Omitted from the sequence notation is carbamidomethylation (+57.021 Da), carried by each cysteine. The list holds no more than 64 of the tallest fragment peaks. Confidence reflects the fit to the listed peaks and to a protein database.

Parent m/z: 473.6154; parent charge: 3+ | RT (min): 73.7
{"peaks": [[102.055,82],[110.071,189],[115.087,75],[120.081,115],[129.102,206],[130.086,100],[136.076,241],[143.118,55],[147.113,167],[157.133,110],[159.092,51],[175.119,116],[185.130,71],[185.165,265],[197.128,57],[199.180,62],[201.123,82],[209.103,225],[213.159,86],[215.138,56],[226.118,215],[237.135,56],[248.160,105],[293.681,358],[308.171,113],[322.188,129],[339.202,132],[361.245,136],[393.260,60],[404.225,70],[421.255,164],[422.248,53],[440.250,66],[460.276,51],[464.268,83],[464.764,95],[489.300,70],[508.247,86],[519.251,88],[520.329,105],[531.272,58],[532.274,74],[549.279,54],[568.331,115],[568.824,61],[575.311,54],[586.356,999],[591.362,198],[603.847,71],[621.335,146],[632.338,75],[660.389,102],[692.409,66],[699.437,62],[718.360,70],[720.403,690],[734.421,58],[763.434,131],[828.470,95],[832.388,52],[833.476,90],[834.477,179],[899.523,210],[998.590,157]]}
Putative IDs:
- VLAHVAEIPQLTK (99%)
Mods: none; Formula: C65H111N17O18; Calculated monoisotopic mass: 1417.8293 Da; Precursor error: -3.5 ppm; Share of listed intensity explained: 73%; Bond coverage: 12 of 12; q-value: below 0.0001; Neutral mass: 1417.824 Da; Order not fixed by the main ion series: none
Fragment matches: 102.055 [imm E], 110.071 [imm H], 129.102 [y1-H2O], 130.086 [y1-NH3], 147.113 [y1], 157.133 [int LA-CO], 185.130 [int LA], 185.165 [a2], 197.128 [int LT-H2O], 209.103 [int AH], 213.159 [b2], 215.138 [int LT], 226.118 [int PQ], 237.135 [int HV], 248.160 [y2], 293.681 [y5++], 308.171 [int AHV], 322.188 [int LAH], 339.202 [int IPQ], 361.245 [y3], 393.260 [a4], 421.255 [b4], 440.250 [int PQLT], 489.300 [y4], 520.329 [b5], 568.331 [y10++], 586.356 [y5], 591.362 [b6], 603.847 [y11++], 660.389 [y12++], 692.409 [a7], 699.437 [y6], 720.403 [b7], 828.470 [y7], 833.476 [b8], 899.523 [y8], 998.590 [y9]

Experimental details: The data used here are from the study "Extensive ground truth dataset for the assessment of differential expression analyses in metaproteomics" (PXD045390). The peptides come from proteins digested with trypsin. For these measurements the instrument was Orbitrap Exploris 480 and fragmentation was done by HCD.